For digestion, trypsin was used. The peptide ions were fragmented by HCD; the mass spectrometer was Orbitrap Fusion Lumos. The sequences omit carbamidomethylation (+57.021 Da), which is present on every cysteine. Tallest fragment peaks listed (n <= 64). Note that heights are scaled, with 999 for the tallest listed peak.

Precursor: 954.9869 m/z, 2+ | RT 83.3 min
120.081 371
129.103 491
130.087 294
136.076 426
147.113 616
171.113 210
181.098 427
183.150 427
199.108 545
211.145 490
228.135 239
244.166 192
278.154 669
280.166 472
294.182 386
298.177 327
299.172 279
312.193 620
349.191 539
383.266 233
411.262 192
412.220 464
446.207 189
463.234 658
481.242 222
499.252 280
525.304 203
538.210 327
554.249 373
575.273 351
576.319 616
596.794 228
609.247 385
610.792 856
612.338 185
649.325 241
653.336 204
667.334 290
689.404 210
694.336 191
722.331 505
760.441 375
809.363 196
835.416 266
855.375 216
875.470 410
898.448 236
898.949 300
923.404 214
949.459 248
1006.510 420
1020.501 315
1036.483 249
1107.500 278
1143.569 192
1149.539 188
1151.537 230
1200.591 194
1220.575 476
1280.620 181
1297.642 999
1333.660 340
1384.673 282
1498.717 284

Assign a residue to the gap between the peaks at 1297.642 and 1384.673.
Gap 87.031: serine (S), residue mass 87.032.

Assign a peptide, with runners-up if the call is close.
IPTVNSPGHMDAILNAMK (prob. 99%)

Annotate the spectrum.
y(1)-H2O at 129.103; y(1)-NH3 at 130.087; y(1) at 147.113; internal PT-CO at 171.113; internal PT-H2O at 181.098; a(2) at 183.150; internal PT at 199.108; b(2) at 211.145; internal LN at 228.135; y(2) at 278.154; internal PTV-H2O at 280.166; b(3)-H2O at 294.182; internal PTV at 298.177; internal LNA at 299.172; b(3) at 312.193; y(3) at 349.191; a(4) at 383.266; b(4) at 411.262; internal PTVN at 412.220; y(4)-NH3 at 446.207; y(4) at 463.234; internal PTVNS at 499.252; b(5) at 525.304; internal PGHMD at 538.210; b(11)²⁺ at 575.273; y(5) at 576.319; internal PGHMDA at 609.247; b(12)²⁺ at 610.792; b(6) at 612.338; y(12)²⁺ at 649.325; b(13)²⁺ at 667.334; y(6) at 689.404; y(7) at 760.441; y(8) at 875.470; y(17)²⁺ at 898.448; y(17)²⁺ iso1 at 898.949; y(9) at 1006.510; y(10) at 1143.569; b(11) at 1149.539; y(11) at 1200.591; b(12) at 1220.575; y(12)-NH3 at 1280.620; y(12) at 1297.642; b(13) at 1333.660; y(13) at 1384.673; y(14) at 1498.717

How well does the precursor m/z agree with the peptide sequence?
Theoretical m/z = 954.9871, thus error = -0.3 ppm.

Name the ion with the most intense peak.
Assignment for m/z 1297.642: y(12), i.e. the last 12 residues (PGHMDAILNAMK), charge 1+.

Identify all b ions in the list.
b2, b3, b4, b5, b6, b11, b12 and b13.

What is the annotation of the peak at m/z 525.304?
That peak, m/z 525.304, is b(5): the first 5 residues (IPTVN), charge 1+.